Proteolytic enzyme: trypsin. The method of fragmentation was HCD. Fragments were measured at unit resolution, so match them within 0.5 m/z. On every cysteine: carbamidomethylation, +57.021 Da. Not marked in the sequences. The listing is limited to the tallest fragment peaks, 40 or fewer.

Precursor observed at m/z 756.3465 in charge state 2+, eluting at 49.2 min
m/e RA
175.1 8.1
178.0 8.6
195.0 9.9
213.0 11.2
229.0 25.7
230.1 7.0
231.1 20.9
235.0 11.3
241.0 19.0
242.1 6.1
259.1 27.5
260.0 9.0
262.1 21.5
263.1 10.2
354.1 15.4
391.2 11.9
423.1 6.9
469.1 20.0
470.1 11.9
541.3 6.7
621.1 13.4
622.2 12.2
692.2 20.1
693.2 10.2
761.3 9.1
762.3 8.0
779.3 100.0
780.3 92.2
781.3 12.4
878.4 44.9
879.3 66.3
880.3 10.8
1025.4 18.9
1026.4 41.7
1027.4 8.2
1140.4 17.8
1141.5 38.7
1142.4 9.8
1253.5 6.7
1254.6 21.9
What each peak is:
ion	m/z
y1	175.1
a2	231.1
b2-H2O	241.0
b2	259.1
y2	262.1
b3-H2O	354.1
y3	391.2
b4-H2O	469.1
y5	621.1
y6	692.2
y6 iso1	693.2
y7-H2O	761.3
y7	779.3
y8	878.4
y9	1025.4
y10	1140.4
y11	1253.5
Suggested sequence: EELDFVSATEESR (confident)
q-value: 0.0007
Observed mass: 1510.678 Da
Order not fixed by the main ion series: T9-E10